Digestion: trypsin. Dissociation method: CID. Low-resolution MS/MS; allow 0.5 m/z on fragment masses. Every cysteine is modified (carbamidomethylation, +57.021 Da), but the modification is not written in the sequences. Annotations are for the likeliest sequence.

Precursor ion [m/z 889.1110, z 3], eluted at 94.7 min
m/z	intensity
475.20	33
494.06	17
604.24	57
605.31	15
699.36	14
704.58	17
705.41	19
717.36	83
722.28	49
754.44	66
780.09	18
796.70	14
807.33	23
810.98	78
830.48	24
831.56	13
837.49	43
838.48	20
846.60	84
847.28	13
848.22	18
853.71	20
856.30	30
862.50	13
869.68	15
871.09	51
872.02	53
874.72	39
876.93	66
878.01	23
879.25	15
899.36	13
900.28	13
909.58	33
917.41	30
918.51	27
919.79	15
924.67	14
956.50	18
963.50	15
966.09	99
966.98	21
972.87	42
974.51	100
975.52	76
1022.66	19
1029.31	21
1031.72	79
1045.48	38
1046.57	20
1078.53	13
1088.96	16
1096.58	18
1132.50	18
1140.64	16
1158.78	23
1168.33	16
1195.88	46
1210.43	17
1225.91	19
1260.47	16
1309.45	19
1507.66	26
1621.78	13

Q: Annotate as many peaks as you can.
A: 475.20 y4 | 604.24 y5 | 717.36 y6 | 830.48 y7 | 917.41 y8 | 974.51 y9 | 1045.48 y10 | 807.33 y16++ | 972.87 y20++ | 1029.31 y21++ | 1168.33 y23++ | 1225.91 y24++ | 494.06 b4 | 722.28 b6 | 1210.43 b12 | 1309.45 b13 | 1507.66 b15 | 754.44 b15++ | 810.98 b16++ | 846.60 b17++ | 874.72 b18++ | 1031.72 b21++ | 1195.88 b24++ | 1260.47 b25++ | 699.36 y6-H2O | 899.36 y8-H2O | 956.50 y9-H2O | 1140.64 y11-H2O | 963.50 y20-H2O++ | 837.49 b17-H2O++ | 909.58 b19-H2O++ | 966.09 b20-H2O++ | 1022.66 b21-H2O++ | 605.31 y5 iso1 | 831.56 y7 iso1 | 975.52 y9 iso1 | 1046.57 y10 iso1

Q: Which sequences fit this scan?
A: SQDYDIGDGTTGVVVLAGSLLEQAEK (firm)

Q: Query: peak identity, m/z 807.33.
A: The peak at m/z 807.33 is the ion y16++, which here means the last 16 residues (TGVVVLAGSLLEQAEK), charge 2+.

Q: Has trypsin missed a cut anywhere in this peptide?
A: None.

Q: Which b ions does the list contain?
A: b4, b6, b12, b13, b15, b16, b17, b18, b21, b24 and b25.